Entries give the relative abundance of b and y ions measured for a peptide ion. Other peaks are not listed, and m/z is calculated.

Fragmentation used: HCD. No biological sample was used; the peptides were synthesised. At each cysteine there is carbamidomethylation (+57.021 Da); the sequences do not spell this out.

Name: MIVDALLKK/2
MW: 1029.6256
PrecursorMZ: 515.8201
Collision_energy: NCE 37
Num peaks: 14
147.113 120 y1
245.132 500 b2
275.208 430 y2
344.200 20 b3
388.292 210 y3
393.758 30 y7++
450.300 30 y8++
459.227 20 b4
501.376 90 y4
530.264 30 b5
572.413 300 y5
687.440 420 y6
786.508 999 y7
899.592 170 y8

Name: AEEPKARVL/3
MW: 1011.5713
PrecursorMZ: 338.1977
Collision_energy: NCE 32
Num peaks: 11
132.102 50 y1
201.087 140 b2
231.170 40 y2
293.705 70 y5++
342.232 699 y6++
387.271 110 y3
458.309 999 y4
471.274 20 y8++
586.404 899 y5
683.456 859 y6
812.499 10 y7

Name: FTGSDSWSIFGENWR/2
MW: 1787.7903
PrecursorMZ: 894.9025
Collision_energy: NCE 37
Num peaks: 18
175.119 250 y1
249.123 210 b2
306.145 30 b3
361.198 110 y2
393.177 30 b4
475.241 290 y3
508.204 50 b5
604.284 80 y4
661.305 519 y5
808.374 919 y6
921.458 400 y7
1008.490 999 y8
1194.569 370 y9
1281.601 390 y10
1396.628 120 y11
1483.660 50 y12
1540.682 180 y13
1641.729 30 y14

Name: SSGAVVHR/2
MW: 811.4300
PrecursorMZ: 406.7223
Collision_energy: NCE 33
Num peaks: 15
175.071 190 b2
175.119 410 y1
232.093 180 b3
255.661 90 y4++
291.180 80 y5++
303.130 150 b4
312.178 360 y2
319.690 140 y6++
363.206 100 y7++
402.198 30 b5
411.246 799 y3
510.315 599 y4
581.352 270 y5
638.373 999 y6
725.405 170 y7

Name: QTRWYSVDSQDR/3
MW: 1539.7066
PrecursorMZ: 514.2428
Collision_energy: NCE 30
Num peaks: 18
175.119 100 y1
253.122 20 y4++
290.146 60 y2
368.182 20 b5++
403.686 50 y7++
411.698 50 b6++
418.204 80 y3
505.237 460 y4
572.294 50 b4
620.263 999 y5
656.307 50 y10++
706.831 110 y11++
719.332 240 y6
735.357 80 b5
806.364 240 y7
822.389 160 b6
921.458 20 b7
1036.485 20 b8

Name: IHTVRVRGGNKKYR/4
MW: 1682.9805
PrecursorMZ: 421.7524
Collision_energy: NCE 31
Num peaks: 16
175.119 60 y1
233.642 30 y3++
251.150 90 b2
297.690 10 y4++
338.182 130 y2
383.222 10 y6++
406.911 20 b11+++
411.914 30 y10+++
444.937 30 y11+++
449.609 40 b12+++
466.277 70 y3
478.620 470 y12+++
503.964 20 b13+++
524.306 999 y13+++
545.815 20 b10++
609.863 40 b11++

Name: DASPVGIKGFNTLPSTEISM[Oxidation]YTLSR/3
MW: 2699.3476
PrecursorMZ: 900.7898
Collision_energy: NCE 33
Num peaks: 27
175.119 347 y1
187.071 367 b2
262.151 367 y2
274.103 245 b3
371.156 163 b4
375.235 245 y3
470.225 61 b5
476.283 347 y4
527.246 204 b6
594.306 143 b12++
639.346 469 y5
640.330 408 b7
700.840 367 y12++
768.425 61 b8
825.446 102 b9
873.413 856 y7
972.515 143 b10
986.498 530 y8
1086.558 143 b11
1087.562 41 y19++
1115.540 306 y9
1187.605 265 b12
1216.588 224 y10
1300.690 265 b13
1303.620 285 y11
1400.673 999 y12
1513.757 41 y13

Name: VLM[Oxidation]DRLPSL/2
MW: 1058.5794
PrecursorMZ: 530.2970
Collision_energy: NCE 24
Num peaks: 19
132.102 50 y1
213.160 390 b2
219.134 20 y2
316.187 490 y3
360.195 80 b3
372.707 60 b6++
421.234 120 b7++
424.221 210 y7++
429.271 40 y4
464.750 250 b8++
475.222 20 b4
480.763 420 y8++
585.372 30 y5
631.323 60 b5
700.399 270 y6
744.407 599 b6
847.434 999 y7
928.492 100 b8
960.518 90 y8

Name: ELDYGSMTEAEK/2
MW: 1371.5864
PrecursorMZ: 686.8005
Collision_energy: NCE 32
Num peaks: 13
147.113 110 y1
243.134 140 b2
276.155 90 y2
347.193 260 y3
358.161 150 b3
476.235 160 y4
508.224 20 y9++
577.283 250 y5
708.323 190 y6
795.355 290 y7
852.377 999 y8
1015.440 310 y9
1130.467 420 y10

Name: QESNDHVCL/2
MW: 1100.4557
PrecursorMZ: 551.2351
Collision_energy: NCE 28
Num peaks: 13
132.102 280 y1
258.108 260 b2
292.133 999 y2
391.201 60 y3
422.685 60 y7++
485.688 140 b8++
528.260 80 y4
643.287 120 y5
711.269 100 b6
757.330 180 y6
810.338 110 b7
844.362 699 y7
973.404 90 y8

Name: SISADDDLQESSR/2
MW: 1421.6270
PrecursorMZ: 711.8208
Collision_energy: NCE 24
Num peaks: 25
175.119 40 y1
201.123 679 b2
262.151 90 y2
288.155 230 b3
349.183 210 y3
359.193 40 b4
474.219 60 b5
475.215 10 y8++
478.226 280 y4
532.728 60 y9++
568.247 40 y10++
589.246 50 b6
606.284 320 y5
611.763 629 y11++
668.305 30 y12++
704.273 40 b7
719.368 160 y6
817.357 30 b8
834.395 160 y7
945.416 20 b9
949.422 240 y8
1064.449 460 y9
1074.459 20 b10
1135.486 250 y10
1222.518 999 y11

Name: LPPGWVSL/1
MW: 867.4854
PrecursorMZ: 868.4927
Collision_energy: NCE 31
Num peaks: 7
211.144 260 b2
365.218 40 b4
551.298 220 b5
650.366 370 b6
658.356 220 y6
737.398 80 b7
755.409 999 y7

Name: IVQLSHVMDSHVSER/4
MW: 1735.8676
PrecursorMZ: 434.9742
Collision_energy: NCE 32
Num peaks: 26
175.119 310 y1
213.160 170 b2
304.162 40 y2
314.164 340 y5++
341.218 50 b3
357.680 609 y6++
391.194 789 y3
399.521 130 y10+++
415.194 100 y7++
428.531 110 y11+++
466.226 100 y12+++
480.714 240 y8++
490.262 999 y4
508.912 30 y13+++
530.248 240 y9++
541.935 30 y14+++
598.777 260 y10++
627.321 130 y5
642.294 240 y11++
698.836 170 y12++
714.353 290 y6
762.865 30 y13++
829.380 290 y7
960.420 529 y8
1059.489 290 y9
1196.548 20 y10

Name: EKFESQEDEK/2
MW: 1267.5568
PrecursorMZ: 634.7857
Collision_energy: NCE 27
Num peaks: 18
147.113 100 y1
258.145 260 b2
276.155 430 y2
391.182 90 y3
405.213 190 b3
506.217 20 y8++
520.225 70 y4
534.256 90 b4
570.264 230 y9++
621.288 20 b5
648.284 80 y5
735.316 420 y6
749.346 20 b6
864.358 410 y7
878.389 20 b7
993.416 270 b8
1011.427 999 y8
1122.459 60 b9